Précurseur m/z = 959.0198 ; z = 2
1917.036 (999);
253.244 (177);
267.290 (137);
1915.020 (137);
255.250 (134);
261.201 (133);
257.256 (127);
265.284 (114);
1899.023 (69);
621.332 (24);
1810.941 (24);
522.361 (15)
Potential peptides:
  (tmtpro)-AMNPTNTVFDAK(tmtpro) (60%)
  other (40%)
Assigned peaks:
522.36  y2
621.33  b3
1917.04  precursor

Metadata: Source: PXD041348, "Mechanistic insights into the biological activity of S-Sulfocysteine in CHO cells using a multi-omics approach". The sample comes from Cricetulus griseus. Experimental condition: run type: fraction series; strain: CHO-K1 GS; material: cells; extract: tryptic peptides, high pH reversed-phase fraction; fraction: fraction 3. Proteins were cut into peptides with trypsin. Acquired on timsTOF Pro.